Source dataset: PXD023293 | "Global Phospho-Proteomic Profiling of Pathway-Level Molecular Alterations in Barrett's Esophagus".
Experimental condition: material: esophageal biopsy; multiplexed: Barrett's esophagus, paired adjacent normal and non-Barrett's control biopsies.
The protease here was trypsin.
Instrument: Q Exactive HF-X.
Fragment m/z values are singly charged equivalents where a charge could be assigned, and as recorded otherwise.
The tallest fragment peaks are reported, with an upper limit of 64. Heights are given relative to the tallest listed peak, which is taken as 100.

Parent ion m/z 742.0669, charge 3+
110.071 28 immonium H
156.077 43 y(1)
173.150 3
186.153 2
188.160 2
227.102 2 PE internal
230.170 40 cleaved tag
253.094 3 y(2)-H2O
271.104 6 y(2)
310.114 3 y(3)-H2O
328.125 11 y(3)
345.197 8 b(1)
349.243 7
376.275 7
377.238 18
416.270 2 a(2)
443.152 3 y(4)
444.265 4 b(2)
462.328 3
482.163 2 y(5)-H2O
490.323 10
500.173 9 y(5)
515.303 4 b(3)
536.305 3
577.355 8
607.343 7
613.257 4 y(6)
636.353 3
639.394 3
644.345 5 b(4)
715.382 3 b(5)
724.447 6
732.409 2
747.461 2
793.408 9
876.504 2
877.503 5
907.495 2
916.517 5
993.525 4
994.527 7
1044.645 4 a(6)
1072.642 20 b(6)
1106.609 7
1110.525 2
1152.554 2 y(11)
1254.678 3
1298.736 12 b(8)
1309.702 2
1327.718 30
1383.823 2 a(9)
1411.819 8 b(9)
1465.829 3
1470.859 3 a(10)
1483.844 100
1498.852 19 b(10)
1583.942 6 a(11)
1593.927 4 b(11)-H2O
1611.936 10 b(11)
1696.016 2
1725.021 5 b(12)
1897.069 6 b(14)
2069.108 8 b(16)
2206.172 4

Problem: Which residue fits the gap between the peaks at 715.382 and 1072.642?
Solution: A difference of 357.260 is observed; it matches lysine (K) with a TMT 6/10/11-plex tag, residue mass 357.258.

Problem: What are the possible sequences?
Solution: [TMT6plex]-DVAEAK[TMT6plex]PELSLLGDGDH (prob. 99%)

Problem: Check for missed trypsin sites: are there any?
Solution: None.

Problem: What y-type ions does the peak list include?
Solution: y1, y2, y3, y4, y5, y6 and y11.

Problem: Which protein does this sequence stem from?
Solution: Isoamyl acetate-hydrolyzing esterase 1 homolog (IAH1, Q2TAA2), residues 232 to 248.

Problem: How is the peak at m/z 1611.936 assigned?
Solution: m/z 1611.936 is due to b(11), that is, the first 11 residues (DVAEAKPELSL), charge 1+.